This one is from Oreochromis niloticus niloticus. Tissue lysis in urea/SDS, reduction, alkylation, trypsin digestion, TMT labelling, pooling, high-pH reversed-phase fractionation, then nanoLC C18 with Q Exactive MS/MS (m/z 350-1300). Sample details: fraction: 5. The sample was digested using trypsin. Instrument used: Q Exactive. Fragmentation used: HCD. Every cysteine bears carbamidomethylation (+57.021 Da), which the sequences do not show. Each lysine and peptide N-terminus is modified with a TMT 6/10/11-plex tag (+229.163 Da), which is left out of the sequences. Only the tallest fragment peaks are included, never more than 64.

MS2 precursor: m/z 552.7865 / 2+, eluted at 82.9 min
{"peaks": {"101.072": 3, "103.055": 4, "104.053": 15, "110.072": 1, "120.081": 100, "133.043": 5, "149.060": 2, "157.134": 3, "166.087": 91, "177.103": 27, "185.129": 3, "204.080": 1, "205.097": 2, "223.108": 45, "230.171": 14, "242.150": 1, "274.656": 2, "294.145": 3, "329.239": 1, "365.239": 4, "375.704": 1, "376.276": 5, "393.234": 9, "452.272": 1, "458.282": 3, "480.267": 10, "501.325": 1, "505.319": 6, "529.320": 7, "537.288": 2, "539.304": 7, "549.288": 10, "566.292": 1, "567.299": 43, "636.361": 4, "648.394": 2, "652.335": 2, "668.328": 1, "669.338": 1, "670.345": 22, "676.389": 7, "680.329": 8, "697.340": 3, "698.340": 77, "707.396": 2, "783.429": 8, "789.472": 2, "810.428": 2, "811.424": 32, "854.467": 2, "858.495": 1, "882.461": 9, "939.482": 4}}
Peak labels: 120.08 = imm. F | 166.09 = y1+ | 698.34 = b4+ | 223.11 = y2+ | 567.30 = b3+ | 811.42 = b5+ | 670.35 = a4+ | 104.05 = imm. M | 230.17 = intact tag | 480.27 = b2+ | 549.29 = b3-H2O+ | 882.46 = b6+ | 393.23 = b1+ | 783.43 = a5+ | 680.33 = b4-H2O+ | 539.30 = a3+ | 365.24 = a1+ | 939.48 = b7+ | 157.13 = int LA-CO | 294.15 = y3+ | 185.13 = int LA | 205.10 = y2-H2O+ | 854.47 = a6+ | 452.27 = a2+ | 242.15 = int LAG
Top hit: YSSMLAGF
Probability: 99%
Theoretical neutral mass: 1103.5524 Da
From protein: Si:ch211-156l18.7 (KRT19, A0A669C559)